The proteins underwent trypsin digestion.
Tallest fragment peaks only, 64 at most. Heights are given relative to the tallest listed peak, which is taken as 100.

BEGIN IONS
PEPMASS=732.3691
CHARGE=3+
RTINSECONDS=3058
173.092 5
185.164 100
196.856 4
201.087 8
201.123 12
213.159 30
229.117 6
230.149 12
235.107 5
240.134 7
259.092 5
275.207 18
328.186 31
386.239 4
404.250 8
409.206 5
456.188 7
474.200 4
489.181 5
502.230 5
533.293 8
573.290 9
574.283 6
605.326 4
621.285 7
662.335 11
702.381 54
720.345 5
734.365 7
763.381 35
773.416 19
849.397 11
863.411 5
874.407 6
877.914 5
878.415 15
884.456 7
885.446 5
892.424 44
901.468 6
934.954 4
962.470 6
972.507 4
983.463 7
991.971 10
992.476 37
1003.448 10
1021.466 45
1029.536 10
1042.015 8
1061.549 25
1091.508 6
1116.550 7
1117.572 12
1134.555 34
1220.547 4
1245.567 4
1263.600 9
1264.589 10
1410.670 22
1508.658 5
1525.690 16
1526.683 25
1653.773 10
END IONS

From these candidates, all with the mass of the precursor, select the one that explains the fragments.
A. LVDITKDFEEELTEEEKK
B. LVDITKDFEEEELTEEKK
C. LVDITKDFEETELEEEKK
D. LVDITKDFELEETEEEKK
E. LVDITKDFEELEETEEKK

Candidate D. Series b and y, matched ions: 15 for A, 13 for B, 14 for C, 17 for D and 15 for E.

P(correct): 0.99
Peak identities: 185.164 [a2] | 201.123 [int(DI-CO)] | 213.159 [b2] | 229.117 [int(DI)] | 230.149 [int(TK)] | 259.092 [int(EE)] | 275.207 [y2] | 328.186 [b3] | 386.239 [y3-H2O] | 404.250 [y3] | 489.181 [int(EETE)] | 502.230 [y8-H2O²⁺] | 533.293 [y4] | 662.335 [y5] | 763.381 [y6] | 874.407 [y7-H2O] | 877.914 [y14²⁺] | 892.424 [y7] | 983.463 [y16-NH3²⁺] | 991.971 [y16²⁺] | 1003.448 [y8-H2O] | 1021.466 [y8] | 1061.549 [b9] | 1116.550 [y9-H2O] | 1134.555 [y9] | 1263.600 [y10] | 1410.670 [y11] | 1508.658 [y12-NH3] | 1525.690 [y12] | 1526.683 [y12 M+1] | 1653.773 [y13]